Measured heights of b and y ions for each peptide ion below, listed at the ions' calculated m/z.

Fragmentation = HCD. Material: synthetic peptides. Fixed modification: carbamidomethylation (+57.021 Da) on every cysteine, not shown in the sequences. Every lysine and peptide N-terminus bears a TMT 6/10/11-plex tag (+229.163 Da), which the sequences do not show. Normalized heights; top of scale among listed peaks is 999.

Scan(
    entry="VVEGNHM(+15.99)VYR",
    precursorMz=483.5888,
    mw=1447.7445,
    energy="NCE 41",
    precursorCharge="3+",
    msms={175.119: (999, "y1"), 329.239: (984, "b1"), 728.414: (954, "b5"), 428.307: (790, "b2"), 437.251: (731, "y3"), 614.371: (567, "b4"), 557.350: (552, "b3"), 338.182: (388, "y2"), 433.240: (149, "b6^2"), 584.286: (104, "y4"), 361.176: (45, "y5^2")}
)

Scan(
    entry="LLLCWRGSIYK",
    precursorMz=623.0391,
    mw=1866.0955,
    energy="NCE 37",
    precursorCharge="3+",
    msms={539.339: (999, "y2"), 796.477: (967, "y5"), 762.932: (806, "y10^2"), 376.276: (741, "y1"), 343.254: (709, "b1"), 729.453: (644, "b4"), 456.338: (580, "b2"), 569.422: (548, "b3"), 536.320: (419, "b6^2"), 706.390: (387, "y9^2"), 652.423: (290, "y3"), 739.455: (226, "y4"), 649.847: (193, "y8^2"), 569.832: (161, "y7^2"), 564.831: (129, "b7^2"), 664.889: (129, "b9^2"), 746.421: (129, "b10^2"), 915.532: (129, "b5"), 608.347: (97, "b8^2"), 476.793: (64, "y6^2"), 1298.688: (64, "y8"), 1328.771: (32, "b9"), 1491.834: (32, "b10")}
)

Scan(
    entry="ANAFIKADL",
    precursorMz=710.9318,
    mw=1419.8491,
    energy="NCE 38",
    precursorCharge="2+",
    msms={645.385: (999, "b8^2"), 633.356: (509, "b4"), 301.207: (390, "b1"), 552.352: (380, "b6^2"), 675.424: (300, "y4"), 486.287: (280, "b3"), 746.440: (280, "b5"), 415.250: (210, "b2"), 587.871: (190, "b7^2"), 1006.613: (180, "y7"), 788.508: (140, "y5"), 935.576: (110, "y6"), 1120.656: (70, "y8"), 132.102: (40, "y1")}
)